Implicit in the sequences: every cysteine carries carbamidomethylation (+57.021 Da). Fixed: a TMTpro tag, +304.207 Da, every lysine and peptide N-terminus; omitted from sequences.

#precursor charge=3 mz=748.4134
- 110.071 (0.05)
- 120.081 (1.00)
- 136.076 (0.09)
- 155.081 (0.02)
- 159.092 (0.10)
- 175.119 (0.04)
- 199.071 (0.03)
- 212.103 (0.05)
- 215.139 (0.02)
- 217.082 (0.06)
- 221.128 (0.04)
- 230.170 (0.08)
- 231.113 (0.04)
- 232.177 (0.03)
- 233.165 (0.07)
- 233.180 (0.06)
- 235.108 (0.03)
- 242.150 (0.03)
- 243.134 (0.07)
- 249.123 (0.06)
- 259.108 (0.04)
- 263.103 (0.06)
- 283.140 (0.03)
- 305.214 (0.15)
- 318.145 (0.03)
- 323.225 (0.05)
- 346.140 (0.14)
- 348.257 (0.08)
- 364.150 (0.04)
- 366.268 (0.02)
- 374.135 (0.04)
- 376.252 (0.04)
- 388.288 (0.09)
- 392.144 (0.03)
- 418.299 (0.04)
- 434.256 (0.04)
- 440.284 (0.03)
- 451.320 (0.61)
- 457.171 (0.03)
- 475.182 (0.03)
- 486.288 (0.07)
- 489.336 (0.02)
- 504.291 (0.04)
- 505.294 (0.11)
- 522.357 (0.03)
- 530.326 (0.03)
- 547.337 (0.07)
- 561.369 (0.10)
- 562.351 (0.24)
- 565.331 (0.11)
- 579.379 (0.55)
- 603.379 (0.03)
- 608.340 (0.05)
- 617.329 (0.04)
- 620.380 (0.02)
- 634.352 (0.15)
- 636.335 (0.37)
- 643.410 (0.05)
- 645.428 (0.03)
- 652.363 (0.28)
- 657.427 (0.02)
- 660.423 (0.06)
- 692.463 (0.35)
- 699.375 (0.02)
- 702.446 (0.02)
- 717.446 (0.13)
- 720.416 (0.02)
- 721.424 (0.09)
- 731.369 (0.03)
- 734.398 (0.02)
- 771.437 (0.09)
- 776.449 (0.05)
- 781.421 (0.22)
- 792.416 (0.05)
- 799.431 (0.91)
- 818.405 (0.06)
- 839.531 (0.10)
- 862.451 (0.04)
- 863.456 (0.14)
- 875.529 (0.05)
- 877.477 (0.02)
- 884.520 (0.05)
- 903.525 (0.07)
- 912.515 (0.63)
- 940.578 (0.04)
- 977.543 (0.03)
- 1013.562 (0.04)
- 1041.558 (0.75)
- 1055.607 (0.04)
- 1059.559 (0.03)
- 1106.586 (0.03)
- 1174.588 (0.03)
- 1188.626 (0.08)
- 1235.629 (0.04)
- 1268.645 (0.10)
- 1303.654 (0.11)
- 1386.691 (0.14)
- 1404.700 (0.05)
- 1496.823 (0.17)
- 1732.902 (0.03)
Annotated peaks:
| m/z | ion |
|---|---|
| 120.08 | imm(F) |
| 136.08 | imm(Y) |
| 199.07 | int. DT-H2O |
| 215.14 | int. IE-CO |
| 217.08 | int. DT |
| 221.13 | int. TF-CO |
| 231.11 | int. TF-H2O |
| 235.11 | int. SF |
| 242.15 | int. IQ |
| 243.13 | int. IE |
| 249.12 | int. TF |
| 263.10 | int. FD |
| 305.21 | intact tag |
| 346.14 | int. FDT-H2O |
| 364.15 | int. FDT |
| 374.14 | int. EFD-H2O |
| 392.14 | int. EFD |
| 451.32 | y1 |
| 561.37 | y2-H2O |
| 562.35 | y2-NH3 |
| 565.33 | b2 |
| 579.38 | y2 |
| 634.35 | b3-H2O |
| 652.36 | b3 |
| 692.46 | y3 |
| 771.44 | a4 |
| 781.42 | b4-H2O |
| 799.43 | b4 |
| 839.53 | y4 |
| 884.52 | a5 |
| 912.52 | b5 |
| 940.58 | y5 |
| 1013.56 | a6 |
| 1041.56 | b6 |
| 1055.61 | y6 |
| 1188.63 | b7 |
| 1303.65 | b8 |
| 1386.69 | b9-H2O |
| 1404.70 | b9 |
Suggested sequence: PYSFIEFDTFIQK
Reliability: 0.99
Close rivals: none
Mods: only the fixed ones
Calculated monoisotopic mass: 2242.2171 Da
Precursor mass error: +0.6 ppm
Backbone bonds with an ion: 11 of 12
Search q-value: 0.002
Species: Rattus norvegicus
Order not shown by the fragments: P1-Y2

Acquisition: Taxonomy: Rattus norvegicus. Sample details: material: hippocampus; time: aged (70 weeks old at start); tmt mix: ethanol gavage and water gavage rats; fraction: 14. Peptides were generated by digestion with trypsin. Instrument for these spectra: Q Exactive HF.